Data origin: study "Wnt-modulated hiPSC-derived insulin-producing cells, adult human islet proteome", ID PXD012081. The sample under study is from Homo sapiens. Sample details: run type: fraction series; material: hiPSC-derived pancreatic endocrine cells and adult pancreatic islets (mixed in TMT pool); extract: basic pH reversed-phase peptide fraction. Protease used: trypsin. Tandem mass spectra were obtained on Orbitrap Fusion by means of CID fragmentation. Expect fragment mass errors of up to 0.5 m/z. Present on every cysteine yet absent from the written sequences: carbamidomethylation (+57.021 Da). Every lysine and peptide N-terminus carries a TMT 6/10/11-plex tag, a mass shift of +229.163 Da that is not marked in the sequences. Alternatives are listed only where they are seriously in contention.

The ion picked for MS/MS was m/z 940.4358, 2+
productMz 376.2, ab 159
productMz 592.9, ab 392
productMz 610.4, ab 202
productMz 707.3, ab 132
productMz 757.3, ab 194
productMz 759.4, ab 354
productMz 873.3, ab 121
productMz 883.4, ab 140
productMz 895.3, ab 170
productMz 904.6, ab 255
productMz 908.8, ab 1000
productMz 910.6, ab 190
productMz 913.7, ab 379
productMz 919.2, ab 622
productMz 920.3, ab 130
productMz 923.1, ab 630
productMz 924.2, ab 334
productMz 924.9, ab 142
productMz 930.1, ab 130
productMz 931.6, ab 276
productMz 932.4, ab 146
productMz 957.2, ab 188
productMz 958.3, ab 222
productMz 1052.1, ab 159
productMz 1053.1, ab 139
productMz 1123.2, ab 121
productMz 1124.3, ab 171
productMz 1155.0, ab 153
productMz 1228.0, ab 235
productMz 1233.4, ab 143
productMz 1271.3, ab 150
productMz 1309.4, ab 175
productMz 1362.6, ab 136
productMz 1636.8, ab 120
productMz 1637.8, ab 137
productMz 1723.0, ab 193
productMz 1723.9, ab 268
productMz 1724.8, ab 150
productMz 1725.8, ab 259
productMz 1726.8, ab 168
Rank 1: CEECDEAFSFK
Estimated probability: 0.99
Other candidates: none close
Modified residues: only the fixed ones | Chemical formula: C75[13C]8H124N16[15N]2O27S2 | Calculated monoisotopic mass: 1878.8534 Da | Error: +1.9 ppm | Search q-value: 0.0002 | Measured neutral mass: 1878.857 Da | Stretches of unproven order: C1-D5, S9-F10
Fragment annotation: 376.2 = y1 | 610.4 = y3 | 757.3 = y4 | 923.1 = b5 | 924.2 = b5 13C | 957.2 = y6 | 1052.1 = b6 | 1123.2 = b7